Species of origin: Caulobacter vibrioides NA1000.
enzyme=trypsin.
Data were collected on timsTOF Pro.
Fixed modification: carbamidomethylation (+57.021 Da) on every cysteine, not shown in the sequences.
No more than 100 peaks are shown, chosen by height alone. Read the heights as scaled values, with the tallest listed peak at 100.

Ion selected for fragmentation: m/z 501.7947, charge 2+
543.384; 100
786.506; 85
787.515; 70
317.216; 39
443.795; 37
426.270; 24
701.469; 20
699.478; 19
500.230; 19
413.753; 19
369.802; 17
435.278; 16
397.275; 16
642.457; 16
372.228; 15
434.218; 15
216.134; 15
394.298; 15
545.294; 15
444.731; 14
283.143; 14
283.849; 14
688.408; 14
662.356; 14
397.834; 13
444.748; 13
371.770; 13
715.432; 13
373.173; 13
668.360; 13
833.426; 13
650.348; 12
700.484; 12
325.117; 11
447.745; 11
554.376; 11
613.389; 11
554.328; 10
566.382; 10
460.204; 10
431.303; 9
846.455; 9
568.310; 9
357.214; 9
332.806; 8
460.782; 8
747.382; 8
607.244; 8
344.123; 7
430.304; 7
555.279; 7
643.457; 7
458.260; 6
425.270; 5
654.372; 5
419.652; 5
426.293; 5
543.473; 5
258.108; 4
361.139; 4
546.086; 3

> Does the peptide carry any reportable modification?
Nope.

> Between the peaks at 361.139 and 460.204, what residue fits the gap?
Gap: 99.065 | Match: valine (V) | Residue mass: 99.068

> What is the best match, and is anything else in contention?
DTSGVLLLGK (very high)

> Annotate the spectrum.
543.384,y5
786.506,y8
787.515,y8 isotope
317.216,y3
699.478,y7
435.278,y9-H2O 2+
642.457,y6
668.360,b7-H2O
700.484,y7 isotope
460.204,b5
357.214,int(SGVL)
430.304,y4
555.279,b6-H2O
643.457,y6 isotope
361.139,b4

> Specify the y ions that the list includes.
y3, y4, y5, y6, y7 and y8.

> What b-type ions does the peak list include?
b4 and b5.

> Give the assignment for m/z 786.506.
m/z 786.506 is identified as y8, representing the last 8 residues (SGVLLLGK), charge 1+.

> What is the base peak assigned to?
Assignment for m/z 543.384: y5, i.e. the last 5 residues (LLLGK), charge 1+.